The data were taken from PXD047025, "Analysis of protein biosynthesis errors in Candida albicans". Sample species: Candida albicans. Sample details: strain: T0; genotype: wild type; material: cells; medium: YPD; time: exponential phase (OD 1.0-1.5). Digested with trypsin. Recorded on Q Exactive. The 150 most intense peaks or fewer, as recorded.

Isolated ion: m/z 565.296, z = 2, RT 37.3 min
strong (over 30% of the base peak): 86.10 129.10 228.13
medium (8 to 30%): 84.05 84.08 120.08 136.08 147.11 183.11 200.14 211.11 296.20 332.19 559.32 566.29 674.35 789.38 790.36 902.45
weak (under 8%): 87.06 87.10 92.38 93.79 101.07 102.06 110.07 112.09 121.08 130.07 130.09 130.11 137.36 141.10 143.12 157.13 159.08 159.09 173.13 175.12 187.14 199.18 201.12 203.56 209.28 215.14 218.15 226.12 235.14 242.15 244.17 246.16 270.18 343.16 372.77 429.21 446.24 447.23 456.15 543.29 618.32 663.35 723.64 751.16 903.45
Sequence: LNIDDLNNAK [0.99]
Share of listed intensity explained: 59%; Bonds covered: 8 of 9; Protein match: Hsp70 nucleotide exchange factor FES1 (FES1, Q59NN8); Organism: Candida albicans; Neutral mass: 1128.577 Da; Order taken from the database: L1-N2
Ion assignments:
147.11  y1
218.15  y2
332.19  y3
446.24  y4
559.32  y5
674.35  y6
789.38  y7
902.45  y8
228.13  b2
129.10  y1-H2O
130.09  y1-NH3
201.12  y2-NH3
429.21  y4-NH3
211.11  b2-NH3
200.14  a2
343.16  internal NID
84.08  immonium K-NH3
86.10  immonium L/I
87.06  immonium N
87.10  immonium L/I+i
130.11  y1-H2O+i